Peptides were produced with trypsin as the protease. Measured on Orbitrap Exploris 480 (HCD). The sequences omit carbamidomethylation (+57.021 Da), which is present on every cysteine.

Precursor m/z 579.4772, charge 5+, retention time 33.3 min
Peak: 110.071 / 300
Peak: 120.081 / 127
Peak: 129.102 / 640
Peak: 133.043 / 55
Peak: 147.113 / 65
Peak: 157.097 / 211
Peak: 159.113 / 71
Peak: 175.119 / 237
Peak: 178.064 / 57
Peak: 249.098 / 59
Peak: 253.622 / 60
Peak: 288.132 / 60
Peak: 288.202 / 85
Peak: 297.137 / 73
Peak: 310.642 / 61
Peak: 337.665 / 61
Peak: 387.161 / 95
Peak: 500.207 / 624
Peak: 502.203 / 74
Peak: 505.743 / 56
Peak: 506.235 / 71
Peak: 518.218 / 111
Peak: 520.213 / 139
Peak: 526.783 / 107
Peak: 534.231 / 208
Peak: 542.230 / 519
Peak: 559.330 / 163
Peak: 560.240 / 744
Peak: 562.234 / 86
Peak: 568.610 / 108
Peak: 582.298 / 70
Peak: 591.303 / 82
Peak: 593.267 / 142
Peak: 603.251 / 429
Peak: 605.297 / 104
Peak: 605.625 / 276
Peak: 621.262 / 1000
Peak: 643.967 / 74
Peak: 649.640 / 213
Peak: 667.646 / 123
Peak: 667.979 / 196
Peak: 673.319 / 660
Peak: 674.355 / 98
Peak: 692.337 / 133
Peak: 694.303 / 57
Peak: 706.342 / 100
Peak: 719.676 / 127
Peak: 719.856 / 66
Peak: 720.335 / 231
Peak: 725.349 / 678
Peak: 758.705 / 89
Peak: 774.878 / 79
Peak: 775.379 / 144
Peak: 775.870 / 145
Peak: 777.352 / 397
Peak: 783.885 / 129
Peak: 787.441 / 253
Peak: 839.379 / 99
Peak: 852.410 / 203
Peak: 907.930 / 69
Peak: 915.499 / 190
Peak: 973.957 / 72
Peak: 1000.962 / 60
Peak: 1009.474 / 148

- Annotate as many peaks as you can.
  175.12	y1 +R
559.33	y4 +QQK
674.36	y5 +D
787.44	y6 +L
915.50	y7 +Q
526.78	y8++ +H
591.30	y9++ +E
719.86	y11++ +QE
783.89	y12++ +Q
852.41	y13++ +H
568.61	y13+++
973.96	y15++ +DQ
649.64	y15+++
1009.47	y16++ +A
673.32	y16+++
706.34	y17+++ +V
725.35	y18+++ +G
387.16	b3 +DRD
534.23	b4 +F
621.26	b5 +S
720.34	b6 +V
777.35	b7 +G
582.30	y9-H2O++
774.88	y12-H2O++
907.93	y14-NH3++
1000.96	y16-NH3++
603.25	b5-H2O
506.24	a4
593.27	a5
692.34	a6
129.10	internal VG-CO
157.10	internal VG
110.07	imm(H)
120.08	imm(F)
775.38	y12-H2O++ isotope

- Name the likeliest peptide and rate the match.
    DRDFSVGVADQHQQEEHQLDQQKR (0.99)

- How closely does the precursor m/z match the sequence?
  Theory gives m/z 579.4773; the error is then -0.1 ppm.